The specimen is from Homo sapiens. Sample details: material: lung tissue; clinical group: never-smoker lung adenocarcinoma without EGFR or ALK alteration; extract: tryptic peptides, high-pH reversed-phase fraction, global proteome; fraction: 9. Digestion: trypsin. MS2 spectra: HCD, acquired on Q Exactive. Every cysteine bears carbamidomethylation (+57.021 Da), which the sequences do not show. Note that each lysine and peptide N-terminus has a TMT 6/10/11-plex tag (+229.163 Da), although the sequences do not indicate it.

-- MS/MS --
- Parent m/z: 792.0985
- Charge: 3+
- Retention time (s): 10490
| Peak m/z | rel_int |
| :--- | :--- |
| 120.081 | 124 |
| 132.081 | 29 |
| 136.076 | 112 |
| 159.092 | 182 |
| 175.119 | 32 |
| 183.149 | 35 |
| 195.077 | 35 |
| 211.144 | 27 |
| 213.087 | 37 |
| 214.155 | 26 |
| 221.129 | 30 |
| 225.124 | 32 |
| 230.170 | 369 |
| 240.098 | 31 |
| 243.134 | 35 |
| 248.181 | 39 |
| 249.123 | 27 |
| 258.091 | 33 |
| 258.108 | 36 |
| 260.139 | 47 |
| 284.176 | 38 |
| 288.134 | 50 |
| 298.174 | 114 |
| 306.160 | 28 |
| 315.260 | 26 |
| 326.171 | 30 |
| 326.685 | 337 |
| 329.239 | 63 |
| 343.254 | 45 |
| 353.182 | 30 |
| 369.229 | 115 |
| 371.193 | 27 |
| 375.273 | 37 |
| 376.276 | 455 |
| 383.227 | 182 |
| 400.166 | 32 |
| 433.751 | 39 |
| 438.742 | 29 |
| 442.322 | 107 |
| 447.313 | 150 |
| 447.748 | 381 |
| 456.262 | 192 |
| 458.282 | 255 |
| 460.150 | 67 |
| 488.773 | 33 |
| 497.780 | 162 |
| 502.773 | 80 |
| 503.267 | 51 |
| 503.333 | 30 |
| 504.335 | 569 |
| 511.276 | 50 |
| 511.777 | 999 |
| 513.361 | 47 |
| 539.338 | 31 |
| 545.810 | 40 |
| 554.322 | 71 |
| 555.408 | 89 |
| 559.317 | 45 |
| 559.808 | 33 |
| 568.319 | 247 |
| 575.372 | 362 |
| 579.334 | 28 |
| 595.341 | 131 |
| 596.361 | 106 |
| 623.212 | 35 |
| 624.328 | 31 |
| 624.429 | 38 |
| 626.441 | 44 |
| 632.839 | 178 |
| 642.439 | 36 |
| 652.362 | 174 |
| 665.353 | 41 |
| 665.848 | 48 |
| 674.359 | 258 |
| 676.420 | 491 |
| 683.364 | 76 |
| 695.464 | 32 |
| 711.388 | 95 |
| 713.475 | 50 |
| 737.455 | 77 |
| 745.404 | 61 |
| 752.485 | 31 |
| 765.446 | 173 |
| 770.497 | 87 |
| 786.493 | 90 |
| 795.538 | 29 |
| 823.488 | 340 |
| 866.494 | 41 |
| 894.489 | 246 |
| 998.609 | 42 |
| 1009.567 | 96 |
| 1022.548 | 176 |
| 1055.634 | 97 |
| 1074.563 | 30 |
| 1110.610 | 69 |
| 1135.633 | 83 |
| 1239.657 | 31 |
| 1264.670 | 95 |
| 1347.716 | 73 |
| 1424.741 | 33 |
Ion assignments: 376.276 is y1; 447.313 is y2; 504.335 is y3; 575.372 is y4; 676.420 is y5; 823.488 is y6; 1009.567 is y7; 1110.610 is y8; 1239.657 is y9; 343.254 is b1; 458.282 is b2; 595.341 is b3; 298.174 is b3(2+); 652.362 is b4; 326.685 is b4(2+); 765.446 is b5; 383.227 is b5(2+); 894.489 is b6; 447.748 is b6(2+); 1022.548 is b7; 511.777 is b7(2+); 1135.633 is b8; 568.319 is b8(2+); 1264.670 is b9; 632.839 is b9(2+); 683.364 is b10(2+); 438.742 is b6-H2O(2+); 502.773 is b7-H2O(2+); 503.267 is b7-NH3(2+); 559.317 is b8-H2O(2+); 559.808 is b8-NH3(2+); 624.328 is b9-NH3(2+); 1347.716 is b10-H2O; 674.359 is b10-H2O(2+); 315.260 is a1; 737.455 is a5; 866.494 is a6; 221.129 is int. FT-CO; 225.124 is int. LE-H2O; 240.098 is int. EQ-H2O; 243.134 is int. LE; 249.123 is int. FT; 258.108 is int. EQ; 260.139 is int. TW-CO; 288.134 is int. TW; 353.182 is int. LEQ-H2O; 371.193 is int. LEQ; 120.081 is Imm-F; 159.092 is Imm-W; 230.170 is tag ion
Match: IDHGLEQLETWFTAGAK
Probability: 99%
Modified residues: only the fixed ones; Formula: C103[13C]8H170N24[15N]2O31; Calculated monoisotopic mass: 2373.2734 Da; Mass error: +0.1 ppm; Explained intensity: 75%; Bond coverage: 16 of 16; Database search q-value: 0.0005; Taxon: Homo sapiens; Cleavage: one end was not made by the enzyme; Order not fixed by the main ion series: none